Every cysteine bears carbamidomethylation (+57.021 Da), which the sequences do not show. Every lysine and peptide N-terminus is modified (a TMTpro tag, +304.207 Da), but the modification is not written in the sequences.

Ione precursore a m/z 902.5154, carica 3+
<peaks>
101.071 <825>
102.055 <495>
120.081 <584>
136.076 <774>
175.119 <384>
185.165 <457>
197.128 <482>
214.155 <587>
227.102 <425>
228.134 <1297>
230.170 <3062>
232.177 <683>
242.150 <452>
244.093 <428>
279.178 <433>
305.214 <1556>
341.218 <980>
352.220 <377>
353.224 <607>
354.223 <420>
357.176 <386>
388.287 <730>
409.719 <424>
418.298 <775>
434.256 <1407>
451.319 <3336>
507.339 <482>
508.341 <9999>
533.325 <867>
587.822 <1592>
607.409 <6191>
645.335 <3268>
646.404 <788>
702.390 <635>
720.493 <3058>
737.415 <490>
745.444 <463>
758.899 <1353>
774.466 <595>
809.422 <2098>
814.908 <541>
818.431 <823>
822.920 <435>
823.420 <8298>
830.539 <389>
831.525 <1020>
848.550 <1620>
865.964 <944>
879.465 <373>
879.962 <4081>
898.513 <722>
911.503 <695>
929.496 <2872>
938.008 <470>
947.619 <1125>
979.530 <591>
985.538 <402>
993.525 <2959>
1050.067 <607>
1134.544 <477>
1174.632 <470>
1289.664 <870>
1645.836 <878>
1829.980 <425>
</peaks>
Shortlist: {"EVLQREDDLNEIVQLVGK": "99%"}
Mods: only the fixed ones; Formula: C106[13C]14H203N27[15N]4O38; Calculated mass: 2704.5256 Da; Precursor error: -0.5 ppm; Matched intensity: 75%; Neutral mass: 2704.524 Da
Assignments:
- immonium Q, 101.07
- immonium E, 102.06
- internal LQ-CO, 214.16
- internal LN, 228.13
- internal LQ, 242.15
- internal NE, 244.09
- tag ion, 305.21
- internal VLQ, 341.22
- internal LNE, 357.18
- b1+, 434.26
- y1+, 451.32
- y2+, 508.34
- b2+, 533.33
- b7++, 587.82
- y3+, 607.41
- b8++, 645.34
- b3+, 646.40
- y4+, 720.49
- b10++, 758.90
- b4+, 774.47
- b11-NH3++, 814.91
- b11++, 823.42
- y5-NH3+, 831.53
- y5+, 848.55
- b12++, 879.96
- b13++, 929.50
- y6+, 947.62
- b14++, 993.53
- b15++, 1050.07
- b7+, 1174.63
- b8+, 1289.66
- b11+, 1645.84

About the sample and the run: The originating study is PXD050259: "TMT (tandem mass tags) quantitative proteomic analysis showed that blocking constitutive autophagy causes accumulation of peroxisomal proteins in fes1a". Biological source: Arabidopsis thaliana. The sample: material: seedlings; medium: MS solid medium. The enzyme used for digestion was trypsin. Precursors were fragmented using HCD; instrument: Q Exactive HF.